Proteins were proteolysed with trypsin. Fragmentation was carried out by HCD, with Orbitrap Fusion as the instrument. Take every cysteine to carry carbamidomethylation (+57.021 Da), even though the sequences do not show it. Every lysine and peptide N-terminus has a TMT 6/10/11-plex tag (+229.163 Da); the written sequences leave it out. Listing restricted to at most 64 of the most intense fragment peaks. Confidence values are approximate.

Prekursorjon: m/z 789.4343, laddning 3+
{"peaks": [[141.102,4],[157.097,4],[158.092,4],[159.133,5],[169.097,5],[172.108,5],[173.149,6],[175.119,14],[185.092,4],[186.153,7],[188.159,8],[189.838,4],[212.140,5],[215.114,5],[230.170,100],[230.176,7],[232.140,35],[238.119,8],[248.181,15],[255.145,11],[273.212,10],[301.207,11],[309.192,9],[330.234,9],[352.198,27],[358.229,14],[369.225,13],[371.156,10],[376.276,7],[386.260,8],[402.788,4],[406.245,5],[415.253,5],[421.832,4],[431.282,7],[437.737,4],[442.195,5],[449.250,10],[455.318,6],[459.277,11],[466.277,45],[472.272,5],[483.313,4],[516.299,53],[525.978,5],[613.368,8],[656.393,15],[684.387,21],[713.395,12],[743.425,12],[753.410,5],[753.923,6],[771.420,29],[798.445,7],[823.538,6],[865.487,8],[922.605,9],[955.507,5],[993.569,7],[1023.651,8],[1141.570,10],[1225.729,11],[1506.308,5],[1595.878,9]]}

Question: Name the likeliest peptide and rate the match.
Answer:
1. AGTGPASPSADAMTVKPPPR, 99%

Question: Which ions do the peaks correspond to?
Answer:
| m/z | ion |
|---|---|
| 175.119 | y1 |
| 369.225 | y3 |
| 466.277 | y4 |
| 823.538 | y5 |
| 922.605 | y6 |
| 1023.651 | y7 |
| 1225.729 | y9 |
| 613.368 | y9²⁺ |
| 1595.878 | y13 |
| 798.445 | y13²⁺ |
| 301.207 | b1 |
| 358.229 | b2 |
| 459.277 | b3 |
| 516.299 | b4 |
| 684.387 | b6 |
| 771.420 | b7 |
| 955.507 | b9 |
| 1141.570 | b11 |
| 158.092 | y1-NH3 |
| 255.145 | y2-NH3 |
| 352.198 | y3-NH3 |
| 449.250 | y4-NH3 |
| 753.410 | b7-H2O |
| 273.212 | a1 |
| 330.234 | a2 |
| 431.282 | a3 |
| 656.393 | a6 |
| 743.425 | a7 |
| 141.102 | internal-PA-CO |
| 157.097 | internal-SP-CO |
| 169.097 | internal-PA |
| 185.092 | internal-SP |
| 371.156 | internal-PSAD |
| 442.195 | internal-PSADA |
| 455.318 | internal-KP |
| 230.170 | whole tag |

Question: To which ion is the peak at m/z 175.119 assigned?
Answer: The peak at m/z 175.119 belongs to y1, i.e. the last residue (R), charge 1+.